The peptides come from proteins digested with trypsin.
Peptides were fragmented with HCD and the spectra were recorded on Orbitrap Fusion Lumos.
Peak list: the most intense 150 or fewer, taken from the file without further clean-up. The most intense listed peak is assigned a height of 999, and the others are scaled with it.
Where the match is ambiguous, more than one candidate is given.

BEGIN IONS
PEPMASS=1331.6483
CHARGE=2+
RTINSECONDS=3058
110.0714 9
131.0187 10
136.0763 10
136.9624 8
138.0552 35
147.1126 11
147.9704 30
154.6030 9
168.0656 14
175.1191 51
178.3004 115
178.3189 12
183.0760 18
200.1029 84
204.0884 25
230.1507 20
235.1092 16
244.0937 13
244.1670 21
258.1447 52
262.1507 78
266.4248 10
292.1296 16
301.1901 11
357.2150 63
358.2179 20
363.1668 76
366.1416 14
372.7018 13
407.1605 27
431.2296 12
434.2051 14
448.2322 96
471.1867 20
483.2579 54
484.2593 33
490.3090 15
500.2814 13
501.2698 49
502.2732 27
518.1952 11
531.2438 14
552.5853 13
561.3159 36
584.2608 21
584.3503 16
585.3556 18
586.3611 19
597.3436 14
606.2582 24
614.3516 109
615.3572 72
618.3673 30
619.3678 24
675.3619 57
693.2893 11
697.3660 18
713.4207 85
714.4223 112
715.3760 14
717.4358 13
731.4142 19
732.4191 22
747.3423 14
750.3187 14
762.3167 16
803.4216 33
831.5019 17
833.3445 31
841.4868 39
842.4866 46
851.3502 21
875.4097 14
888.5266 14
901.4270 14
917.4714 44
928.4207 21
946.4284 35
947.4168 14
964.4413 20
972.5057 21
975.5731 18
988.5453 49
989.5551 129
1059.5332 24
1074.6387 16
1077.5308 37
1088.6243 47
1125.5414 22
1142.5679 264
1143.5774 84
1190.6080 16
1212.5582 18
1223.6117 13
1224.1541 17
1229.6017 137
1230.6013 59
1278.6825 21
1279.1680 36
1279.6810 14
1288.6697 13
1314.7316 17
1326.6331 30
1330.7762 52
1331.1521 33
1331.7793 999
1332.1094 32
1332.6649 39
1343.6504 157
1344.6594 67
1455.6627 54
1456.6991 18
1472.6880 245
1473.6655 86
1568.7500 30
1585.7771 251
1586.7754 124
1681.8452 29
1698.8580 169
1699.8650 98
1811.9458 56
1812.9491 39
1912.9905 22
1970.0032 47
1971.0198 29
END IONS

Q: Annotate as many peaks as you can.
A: 136.0763: immonium Y, 175.1191: y(1), 183.0760: b(2)-NH3, 200.1029: b(2), 235.1092: internal YA, 244.0937: internal EN, 262.1507: y(2), 292.1296: internal QY, 363.1668: b(3), 407.1605: internal YAGD, 434.2051: b(4), 448.2322: y(3), 561.3159: y(4), 606.2582: b(6), 675.3619: y(5), 693.2893: b(7), 750.3187: b(8), 803.4216: y(6), 833.3445: b(9)-H2O, 851.3502: b(9), 917.4714: y(7), 946.4284: b(10)-H2O, 947.4168: b(10)-NH3, 964.4413: b(10), 1059.5332: b(11)-H2O, 1077.5308: b(11), 1125.5414: y(9)-NH3, 1142.5679: y(9), 1143.5774: y(9) 13C, 1190.6080: b(12), 1212.5582: y(10)-NH3, 1223.6117: y(22)-NH3^2, 1229.6017: y(10), 1230.6013: y(10) 13C, 1326.6331: y(11)-NH3, 1343.6504: y(11), 1344.6594: y(11) 13C, 1455.6627: y(12)-NH3, 1472.6880: y(12), 1568.7500: y(13)-NH3, 1585.7771: y(13), 1586.7754: y(13) 13C, 1681.8452: y(14)-NH3, 1698.8580: y(14), 1699.8650: y(14) 13C, 1811.9458: y(15), 1812.9491: y(15) 13C, 1912.9905: y(16), 1970.0032: y(17), 1971.0198: y(17) 13C

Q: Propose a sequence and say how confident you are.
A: {"AQYAGDSGTLLLENSPQNQNLWSR": "99%"}

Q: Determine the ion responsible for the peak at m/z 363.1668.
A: The peak at m/z 363.1668 is the ion b(3), which here means the first 3 residues (AQY), charge 1+.

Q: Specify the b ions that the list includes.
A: b2, b3, b4, b6, b7, b8, b9, b10, b11 and b12.

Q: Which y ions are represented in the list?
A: y1, y2, y3, y4, y5, y6, y7, y9, y10, y11, y12, y13, y14, y15, y16 and y17.